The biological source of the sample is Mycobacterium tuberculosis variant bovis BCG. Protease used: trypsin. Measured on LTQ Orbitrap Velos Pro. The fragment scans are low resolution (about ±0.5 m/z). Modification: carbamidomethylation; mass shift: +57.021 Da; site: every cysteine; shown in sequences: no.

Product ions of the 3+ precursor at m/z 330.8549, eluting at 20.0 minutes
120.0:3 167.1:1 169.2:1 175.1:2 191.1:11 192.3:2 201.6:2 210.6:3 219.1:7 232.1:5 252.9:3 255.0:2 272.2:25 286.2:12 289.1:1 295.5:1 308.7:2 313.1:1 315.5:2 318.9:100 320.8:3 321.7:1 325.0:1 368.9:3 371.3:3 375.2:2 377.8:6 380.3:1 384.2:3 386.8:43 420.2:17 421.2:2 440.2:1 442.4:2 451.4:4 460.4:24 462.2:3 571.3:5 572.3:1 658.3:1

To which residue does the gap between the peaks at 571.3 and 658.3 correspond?
Delta = 87.0; match: serine (S) (residue mass 87.0).

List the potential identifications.
AFRPVSTGR (confidence 0.99)

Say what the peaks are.
120.0 -> F immonium | 175.1 -> y1 | 191.1 -> a2 | 201.6 -> y4-H2O++ | 210.6 -> y4++ | 219.1 -> b2 | 232.1 -> y2 | 286.2 -> b5++ | 320.8 -> b6-H2O++ | 371.3 -> b7-H2O++ | 377.8 -> y7-H2O++ | 386.8 -> y7++ | 420.2 -> y4 | 421.2 -> y4 13C | 451.4 -> y8-H2O++ | 460.4 -> y8++ | 571.3 -> b5 | 572.3 -> b5 13C | 658.3 -> b6

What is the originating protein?
Uncharacterized oxidoreductase Rv2298 (Rv2298, P9WQA7), residues 302 to 310.

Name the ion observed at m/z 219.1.
m/z 219.1 corresponds to b2, i.e. the first 2 residues (AF), charge 1+.

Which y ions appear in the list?
y1, y2, y4, y7 and y8.